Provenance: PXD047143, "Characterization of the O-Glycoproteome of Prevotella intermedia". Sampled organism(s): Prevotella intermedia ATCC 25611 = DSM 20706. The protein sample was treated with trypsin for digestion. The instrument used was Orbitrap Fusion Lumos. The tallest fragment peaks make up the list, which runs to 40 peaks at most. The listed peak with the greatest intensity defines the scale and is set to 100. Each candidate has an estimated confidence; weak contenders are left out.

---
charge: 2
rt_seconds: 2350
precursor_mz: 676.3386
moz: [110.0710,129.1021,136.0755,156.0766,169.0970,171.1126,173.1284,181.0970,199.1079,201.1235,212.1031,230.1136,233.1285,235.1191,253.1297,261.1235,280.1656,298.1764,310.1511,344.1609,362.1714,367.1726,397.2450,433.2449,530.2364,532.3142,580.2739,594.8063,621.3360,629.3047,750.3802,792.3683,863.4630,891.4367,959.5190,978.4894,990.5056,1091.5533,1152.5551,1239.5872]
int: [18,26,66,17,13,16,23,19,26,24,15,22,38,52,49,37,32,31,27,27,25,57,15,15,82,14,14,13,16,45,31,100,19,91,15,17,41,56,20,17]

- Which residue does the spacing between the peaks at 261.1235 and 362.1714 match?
  Observed 101.0479, residue mass 101.0477, matched to threonine (T).

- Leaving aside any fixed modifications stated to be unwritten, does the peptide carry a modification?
  No, there is none to report.

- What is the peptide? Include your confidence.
  1) YPTVVYVYGGPH - confident

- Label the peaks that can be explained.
  156.0766 is y1, 253.1297 is y2, 310.1511 is y3, 367.1726 is y4, 530.2364 is y5, 629.3047 is y6, 792.3683 is y7, 891.4367 is y8, 990.5056 is y9, 1091.5533 is y10, 594.8063 is y11^2, 261.1235 is b2, 362.1714 is b3, 235.1191 is y2-H2O, 344.1609 is b3-H2O, 233.1285 is a2, 171.1126 is internal PT-CO, 173.1284 is internal TV-CO, 181.0970 is internal PT-H2O, 199.1079 is internal PT, 201.1235 is internal TV, 212.1031 is internal GGP, 280.1656 is internal PTV-H2O, 298.1764 is internal PTV, 397.2450 is internal PTVV, 110.0710 is immonium H, 136.0755 is immonium Y

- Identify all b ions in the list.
  b2 and b3.

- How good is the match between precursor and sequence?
  The calculated m/z is 676.3377, so the error is +1.3 ppm.